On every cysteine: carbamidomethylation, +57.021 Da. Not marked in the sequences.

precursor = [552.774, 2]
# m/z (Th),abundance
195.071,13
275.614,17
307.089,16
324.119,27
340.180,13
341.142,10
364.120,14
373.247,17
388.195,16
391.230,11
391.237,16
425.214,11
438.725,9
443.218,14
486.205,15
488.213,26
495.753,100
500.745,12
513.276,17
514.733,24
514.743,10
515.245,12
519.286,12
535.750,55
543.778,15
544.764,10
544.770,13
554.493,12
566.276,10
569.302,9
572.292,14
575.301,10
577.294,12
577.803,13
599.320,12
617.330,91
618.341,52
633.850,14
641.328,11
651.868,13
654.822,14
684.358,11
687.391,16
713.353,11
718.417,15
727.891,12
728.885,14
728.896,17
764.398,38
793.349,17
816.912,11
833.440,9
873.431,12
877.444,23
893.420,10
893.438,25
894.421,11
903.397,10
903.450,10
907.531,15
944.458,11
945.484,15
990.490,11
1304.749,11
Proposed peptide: NPEFPELMK - 99%
Modified residues: none; Share of listed intensity explained: 31%; Backbone bonds with an ion: 5 of 8; Protein match: Aminopeptidase (NEF87_000897, A0ABY6HM77); Protein positions: 116-124; Neutral mass: 1103.533 Da
Peak annotations: 324.119 = b_3-NH3+, 341.142 = b_3+, 391.237 = y_3+, 488.213 = b_4+, 495.753 = y_8++, 599.320 = y_5-H2O+, 617.330 = y_5+, 764.398 = y_6+, 893.438 = y_7+, 990.490 = y_8+

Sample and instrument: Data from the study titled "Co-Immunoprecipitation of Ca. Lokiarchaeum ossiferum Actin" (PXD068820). The biological material was derived from Candidatus Lokiarchaeum ossiferum. Enzymatic digestion was performed using trypsin. The spectra were recorded on timsTOF HT.